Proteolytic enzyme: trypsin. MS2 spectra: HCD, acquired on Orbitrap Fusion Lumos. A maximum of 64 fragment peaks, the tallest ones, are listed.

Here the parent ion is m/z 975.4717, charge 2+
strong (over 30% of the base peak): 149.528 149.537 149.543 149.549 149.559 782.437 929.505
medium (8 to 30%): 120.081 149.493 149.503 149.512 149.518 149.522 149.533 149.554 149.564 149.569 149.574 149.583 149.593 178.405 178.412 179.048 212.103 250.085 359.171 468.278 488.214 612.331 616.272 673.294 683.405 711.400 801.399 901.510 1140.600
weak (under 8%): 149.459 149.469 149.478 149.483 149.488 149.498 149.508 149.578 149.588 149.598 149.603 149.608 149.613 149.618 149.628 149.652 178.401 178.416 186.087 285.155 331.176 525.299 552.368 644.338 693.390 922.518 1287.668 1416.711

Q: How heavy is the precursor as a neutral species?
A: 1948.929 Da. Working: subtract the proton mass 1.00728 from the m/z, then multiply by 2.

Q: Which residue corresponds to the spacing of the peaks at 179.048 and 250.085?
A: Spacing 71.037 -> alanine (A), residue mass 71.037.

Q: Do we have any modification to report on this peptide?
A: Yes. Present: a TMTpro tag on the N-terminus and carbamidomethylation on C15.

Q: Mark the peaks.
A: [(929.505, "b6"), (782.437, "b5"), (711.400, "b4"), (250.085, "y2"), (179.048, "y1"), (901.510, "a6"), (612.331, "b3"), (488.214, "int(PNFE)"), (359.171, "int(FPN)"), (616.272, "int(PNFEQ)"), (468.278, "b1"), (683.405, "a4"), (673.294, "int(PNFEQG)"), (120.081, "imm(F)"), (1140.600, "b8"), (285.155, "int(QGV)"), (1416.711, "b10"), (693.390, "b4-18"), (525.299, "b2"), (1287.668, "b9")]

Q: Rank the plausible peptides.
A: (tmtpro)-YGSVAFPNFEQGVAC(cam)
Reliability: 0.99
Other contenders: nothing close